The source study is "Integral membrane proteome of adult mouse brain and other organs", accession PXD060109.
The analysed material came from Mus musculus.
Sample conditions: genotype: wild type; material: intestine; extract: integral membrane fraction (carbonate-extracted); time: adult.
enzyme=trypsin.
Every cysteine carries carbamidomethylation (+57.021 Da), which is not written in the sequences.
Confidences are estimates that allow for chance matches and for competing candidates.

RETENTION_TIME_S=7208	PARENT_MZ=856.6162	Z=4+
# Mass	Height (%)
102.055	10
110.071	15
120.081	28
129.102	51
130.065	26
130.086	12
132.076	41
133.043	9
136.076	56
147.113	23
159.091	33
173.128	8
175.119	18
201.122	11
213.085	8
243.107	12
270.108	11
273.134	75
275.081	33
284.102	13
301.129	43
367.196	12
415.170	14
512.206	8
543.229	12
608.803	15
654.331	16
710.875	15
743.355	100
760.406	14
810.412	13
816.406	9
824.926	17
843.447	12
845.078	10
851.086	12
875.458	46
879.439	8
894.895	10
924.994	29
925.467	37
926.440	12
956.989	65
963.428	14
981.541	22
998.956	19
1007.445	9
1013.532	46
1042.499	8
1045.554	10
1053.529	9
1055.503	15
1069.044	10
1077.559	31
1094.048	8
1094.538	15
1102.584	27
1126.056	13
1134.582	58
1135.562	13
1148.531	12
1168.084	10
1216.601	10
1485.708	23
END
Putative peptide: NCEEDDYTTWLAHSTDPGDYKDGCILGYK 90%
Elemental formula: C147H211N37O54S2
Precursor mass error: +0.4 ppm
Intensity explained: 36%
Taxon: Mus musculus
Neutral mass: 3422.436 Da
Order not shown by the fragments: N1-C2, E4-T9, S14-D16, P17-D19, K21-D22, G23-L26, G27-Y28
Assignments: 102.055 Imm-E; 110.071 Imm-H; 129.102 y1-H2O; 130.086 y1-NH3; 133.043 Imm-C(cam); 136.076 Imm-Y; 147.113 y1; 159.091 Imm-W; 270.108 int. DPG; 275.081 b2; 367.196 y3; 608.803 y10²⁺; 743.355 y13²⁺; 810.412 y7; 894.895 y16²⁺; 963.428 y17²⁺; 998.956 y18²⁺; 1007.445 y26³⁺; 1053.529 y9; 1055.503 y19²⁺; 1148.531 y20²⁺; 1216.601 y10; 1485.708 y13